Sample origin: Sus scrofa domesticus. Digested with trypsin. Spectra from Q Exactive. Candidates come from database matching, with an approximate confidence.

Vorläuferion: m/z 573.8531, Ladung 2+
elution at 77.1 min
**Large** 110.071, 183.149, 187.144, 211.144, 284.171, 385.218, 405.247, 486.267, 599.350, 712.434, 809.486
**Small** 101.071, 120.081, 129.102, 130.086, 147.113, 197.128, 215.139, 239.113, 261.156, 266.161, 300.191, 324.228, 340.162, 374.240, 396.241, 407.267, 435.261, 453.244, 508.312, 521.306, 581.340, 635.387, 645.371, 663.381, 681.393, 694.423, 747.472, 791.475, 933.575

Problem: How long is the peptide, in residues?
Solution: The peptide is 10 residues long.

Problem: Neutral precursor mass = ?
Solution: The value is 1145.692 Da, the product of (m/z − 1.00728) and 2.

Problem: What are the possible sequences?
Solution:
#1 [Gln->pyro-Glu]-QLLPLLTTHK (confidence 90%)

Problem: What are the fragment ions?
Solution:
m/z 809.486: y7+
m/z 599.350: y5+
m/z 183.149: int LP-CO
m/z 187.144: int LT-CO
m/z 405.247: y7++
m/z 712.434: y6+
m/z 211.144: int LP
m/z 486.267: y4+
m/z 284.171: y2+
m/z 385.218: y3+
m/z 110.071: H immonium
m/z 266.161: y2-H2O+
m/z 129.102: y1-H2O+
m/z 147.113: y1+
m/z 581.340: y5-H2O+
m/z 215.139: int LT
m/z 239.113: int TH
m/z 663.381: int PLLTTH
m/z 396.241: y7-H2O++
m/z 435.261: b4+
m/z 197.128: a2+
m/z 791.475: y7-H2O+
m/z 130.086: y1-NH3+
m/z 324.228: int LLP
m/z 101.071: Q immonium
m/z 453.244: int LTTH
m/z 407.267: a4+
m/z 340.162: int TTH
m/z 694.423: y6-H2O+

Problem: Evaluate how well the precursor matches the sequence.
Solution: m/z calculated: 573.8477. Resulting error: +9.4 ppm.

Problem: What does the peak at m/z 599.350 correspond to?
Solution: At m/z 599.350: y5+, corresponding to the last 5 residues (LTTHK), charge 1+.

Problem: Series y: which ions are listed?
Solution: y1, y2, y3, y4, y5, y6 and y7.

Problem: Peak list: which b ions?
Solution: b4.